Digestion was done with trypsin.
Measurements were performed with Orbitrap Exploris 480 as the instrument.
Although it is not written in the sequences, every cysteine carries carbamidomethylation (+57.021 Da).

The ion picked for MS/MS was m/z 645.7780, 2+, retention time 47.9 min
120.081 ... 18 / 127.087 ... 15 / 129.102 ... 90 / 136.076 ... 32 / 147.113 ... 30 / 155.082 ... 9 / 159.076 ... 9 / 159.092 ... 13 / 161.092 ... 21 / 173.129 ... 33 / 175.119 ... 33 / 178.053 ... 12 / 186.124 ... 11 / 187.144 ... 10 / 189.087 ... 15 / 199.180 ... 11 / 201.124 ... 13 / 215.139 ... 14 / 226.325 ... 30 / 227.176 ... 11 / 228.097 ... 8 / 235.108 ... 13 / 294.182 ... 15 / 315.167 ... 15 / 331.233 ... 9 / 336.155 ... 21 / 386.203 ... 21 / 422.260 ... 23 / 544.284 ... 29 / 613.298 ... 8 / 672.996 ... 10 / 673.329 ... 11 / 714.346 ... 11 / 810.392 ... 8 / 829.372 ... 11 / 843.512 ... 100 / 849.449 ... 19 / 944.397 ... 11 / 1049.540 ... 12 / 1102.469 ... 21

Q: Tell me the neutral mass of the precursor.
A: Mass (neutral) 1289.541 Da, computed as (m/z − 1.00728) × 2.

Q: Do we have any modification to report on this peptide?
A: Negative.

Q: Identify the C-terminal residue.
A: That is lysine (K).

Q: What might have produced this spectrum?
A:
- STGTDDGFTDFK (99%)

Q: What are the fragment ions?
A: 120.081 [imm(F)] | 129.102 [y1-18] | 147.113 [y1] | 161.092 [a2] | 189.087 [b2] | 228.097 [b3-18] | 294.182 [y2] | 714.346 [y6] | 829.372 [y7] | 944.397 [y8] | 1102.469 [y10]

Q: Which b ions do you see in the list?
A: b2.